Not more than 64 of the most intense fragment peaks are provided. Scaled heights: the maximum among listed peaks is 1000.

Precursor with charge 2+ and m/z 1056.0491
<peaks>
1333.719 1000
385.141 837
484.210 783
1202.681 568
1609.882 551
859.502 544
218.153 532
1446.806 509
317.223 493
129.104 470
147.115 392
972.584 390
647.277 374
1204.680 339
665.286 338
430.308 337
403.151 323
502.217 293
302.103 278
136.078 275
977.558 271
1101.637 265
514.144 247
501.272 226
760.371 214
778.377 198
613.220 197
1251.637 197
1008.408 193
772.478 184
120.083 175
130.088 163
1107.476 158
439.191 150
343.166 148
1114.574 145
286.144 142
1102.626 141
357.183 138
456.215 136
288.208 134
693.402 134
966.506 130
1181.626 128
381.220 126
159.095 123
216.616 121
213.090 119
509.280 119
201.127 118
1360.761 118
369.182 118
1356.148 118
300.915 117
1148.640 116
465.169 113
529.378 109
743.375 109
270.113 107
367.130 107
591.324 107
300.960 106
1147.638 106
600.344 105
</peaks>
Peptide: DGETVYIMTELSNEVIVAK
Conf.: 99%
Formula: C92H151N21O33S | Calculated monoisotopic mass: 2110.0504 Da | Mass error: +15.7 ppm | Explained intensity: 64% | Bonds covered: 14 of 18 | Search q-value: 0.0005 | Neutral mass: 2110.084 Da | Residues whose order the peaks leave open: D1-E3, S12-E14
Fragment ions:
* 129.104 = y1-H2O
* 130.088 = y1-NH3
* 136.078 = imm. Y
* 147.115 = y1
* 201.127 = y2-NH3
* 218.153 = y2
* 302.103 = b3
* 317.223 = y3
* 343.166 = int(NEV)
* 385.141 = b4-H2O
* 403.151 = b4
* 430.308 = y4
* 484.210 = b5-H2O
* 502.217 = b5
* 529.378 = y5
* 647.277 = b6-H2O
* 665.286 = b6
* 778.377 = b7
* 859.502 = y8
* 972.584 = y9
* 1101.637 = y10
* 1202.681 = y11
* 1333.719 = y12
* 1446.806 = y13
* 1609.882 = y14

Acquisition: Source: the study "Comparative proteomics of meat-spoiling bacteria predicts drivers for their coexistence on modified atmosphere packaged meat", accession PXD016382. Recorded for this sample: material: bacterial cells; medium: meat simulation medium; time: exponential growth phase. Digestion of the proteins employed trypsin. Tandem mass spectra were obtained on Q Exactive HF-X by means of HCD fragmentation.